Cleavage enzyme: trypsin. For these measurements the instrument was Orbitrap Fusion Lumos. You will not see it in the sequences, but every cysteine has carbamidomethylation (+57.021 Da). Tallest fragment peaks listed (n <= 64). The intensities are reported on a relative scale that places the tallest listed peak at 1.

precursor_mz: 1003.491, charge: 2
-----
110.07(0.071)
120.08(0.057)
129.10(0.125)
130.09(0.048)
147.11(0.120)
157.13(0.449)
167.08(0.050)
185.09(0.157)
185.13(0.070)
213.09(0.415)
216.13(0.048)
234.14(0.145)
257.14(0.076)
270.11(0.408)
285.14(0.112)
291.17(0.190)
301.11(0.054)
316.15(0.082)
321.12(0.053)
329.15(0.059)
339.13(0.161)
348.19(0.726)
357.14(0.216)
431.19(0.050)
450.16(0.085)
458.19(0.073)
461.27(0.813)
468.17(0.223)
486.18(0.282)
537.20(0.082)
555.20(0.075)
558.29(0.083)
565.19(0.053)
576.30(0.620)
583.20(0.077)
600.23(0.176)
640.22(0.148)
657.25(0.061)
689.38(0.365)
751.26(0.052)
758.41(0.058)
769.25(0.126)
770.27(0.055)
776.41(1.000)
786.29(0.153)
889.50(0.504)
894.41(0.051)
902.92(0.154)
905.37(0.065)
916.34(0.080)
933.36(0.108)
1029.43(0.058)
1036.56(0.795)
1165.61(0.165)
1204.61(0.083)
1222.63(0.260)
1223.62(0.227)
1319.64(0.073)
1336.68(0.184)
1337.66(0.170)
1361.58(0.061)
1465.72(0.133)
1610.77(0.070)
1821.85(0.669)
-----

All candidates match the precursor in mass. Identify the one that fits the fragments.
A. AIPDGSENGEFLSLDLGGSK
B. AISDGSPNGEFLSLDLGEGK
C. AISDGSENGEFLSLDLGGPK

A, that is, AIPDGSENGEFLSLDLGGSK.

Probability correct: 99%
Assigned peaks:
F immonium	120.08
y1-H2O	129.10
y1-NH3	130.09
y1	147.11
a2	157.13
int. PD-CO	185.09
b2	185.13
int. PD	213.09
y2-H2O	216.13
y2	234.14
int. PDG	270.11
y3	291.17
int. ENG	301.11
int. SLD	316.15
y4	348.19
int. PDGS	357.14
y5	461.27
int. PDGSE	486.18
y6-H2O	558.29
y6	576.30
int. PDGSEN	600.23
y7	689.38
y8-H2O	758.41
y8	776.41
y9	889.50
y18-NH3++	902.92
y10	1036.56
y11	1165.61
y12-H2O	1204.61
y12	1222.63
y13-NH3	1319.64
y13	1336.68
y14	1465.72
y18	1821.85